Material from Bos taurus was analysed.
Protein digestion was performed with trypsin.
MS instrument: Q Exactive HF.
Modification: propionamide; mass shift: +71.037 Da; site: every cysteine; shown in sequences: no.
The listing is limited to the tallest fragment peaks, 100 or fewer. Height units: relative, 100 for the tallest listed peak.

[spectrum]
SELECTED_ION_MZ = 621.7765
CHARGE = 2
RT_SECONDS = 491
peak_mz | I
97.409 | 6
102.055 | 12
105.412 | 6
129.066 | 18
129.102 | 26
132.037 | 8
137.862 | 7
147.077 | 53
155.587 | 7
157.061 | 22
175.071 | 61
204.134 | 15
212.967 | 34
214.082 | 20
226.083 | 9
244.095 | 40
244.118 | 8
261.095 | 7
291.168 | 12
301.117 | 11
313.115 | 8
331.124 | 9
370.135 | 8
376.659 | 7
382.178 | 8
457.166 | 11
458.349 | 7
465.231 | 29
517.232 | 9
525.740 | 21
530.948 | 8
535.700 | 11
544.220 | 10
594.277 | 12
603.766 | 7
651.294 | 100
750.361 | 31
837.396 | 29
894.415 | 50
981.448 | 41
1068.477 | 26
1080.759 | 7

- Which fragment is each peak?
  y(7) 651.294
b(2) 175.071
a(2) 147.077
y(10) 894.415
y(11) 981.448
b(3)-H2O 244.095
y(8) 750.361
y(5) 465.231
y(9) 837.396
y(12) 1068.477
b(2)-H2O 157.061
y(12)-H2O++ 525.740
y(2) 204.134
y(3) 291.168
imm(E) 102.055
y(6) 594.277
b(4)-H2O 331.124

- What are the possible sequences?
  1. SSSSGSVGESSSKG [99%]

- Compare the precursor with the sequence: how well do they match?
  The expected m/z is 621.7759, making the error +1.0 ppm.

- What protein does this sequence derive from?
  Keratin, type I cytoskeletal 10 (KRT10, P13645, Homo sapiens), residues 568 to 581.

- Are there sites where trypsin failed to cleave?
  Missed cleavages: 1; C-terminal to K13.